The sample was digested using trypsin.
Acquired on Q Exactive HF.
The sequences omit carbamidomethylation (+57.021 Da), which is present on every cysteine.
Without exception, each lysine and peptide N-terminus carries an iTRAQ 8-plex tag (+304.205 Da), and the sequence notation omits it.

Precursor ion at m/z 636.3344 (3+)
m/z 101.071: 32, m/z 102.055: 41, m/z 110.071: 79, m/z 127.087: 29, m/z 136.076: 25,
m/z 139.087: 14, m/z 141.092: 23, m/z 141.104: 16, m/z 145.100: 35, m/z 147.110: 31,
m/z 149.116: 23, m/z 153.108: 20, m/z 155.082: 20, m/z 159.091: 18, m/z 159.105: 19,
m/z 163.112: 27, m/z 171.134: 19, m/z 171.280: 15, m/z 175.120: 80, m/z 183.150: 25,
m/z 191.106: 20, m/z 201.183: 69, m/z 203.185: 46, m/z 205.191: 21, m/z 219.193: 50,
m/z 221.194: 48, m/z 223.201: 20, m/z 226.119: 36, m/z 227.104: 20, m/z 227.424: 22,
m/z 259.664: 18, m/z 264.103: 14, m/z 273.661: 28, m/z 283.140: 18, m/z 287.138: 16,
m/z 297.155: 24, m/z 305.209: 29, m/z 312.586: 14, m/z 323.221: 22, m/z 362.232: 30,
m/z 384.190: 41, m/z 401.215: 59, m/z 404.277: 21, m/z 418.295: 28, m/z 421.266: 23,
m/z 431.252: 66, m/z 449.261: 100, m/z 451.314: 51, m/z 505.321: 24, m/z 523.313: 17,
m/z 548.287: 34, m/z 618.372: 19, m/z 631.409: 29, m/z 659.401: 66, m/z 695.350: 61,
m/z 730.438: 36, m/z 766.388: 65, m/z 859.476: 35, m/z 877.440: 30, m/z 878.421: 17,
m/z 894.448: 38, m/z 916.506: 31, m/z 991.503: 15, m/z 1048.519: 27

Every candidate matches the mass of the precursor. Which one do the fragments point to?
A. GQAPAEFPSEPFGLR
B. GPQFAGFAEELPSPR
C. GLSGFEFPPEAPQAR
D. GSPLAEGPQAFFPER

(D)
Matched b and y ions per candidate: 2 for A, 2 for B, 2 for C and 14 for D.

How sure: 0.99
Peak assignments:
101.071,imm. Q
102.055,imm. E
175.120,y1
283.140,int GPQ
287.138,y2-NH3
297.155,int PQA
362.232,b1
384.190,y3-NH3
401.215,y3
421.266,a2
431.252,b2-H2O
449.261,b2
548.287,y4
631.409,a4
659.401,b4
695.350,y5
730.438,b5
766.388,y6
859.476,b6
894.448,y7
916.506,b7
991.503,y8
1048.519,y9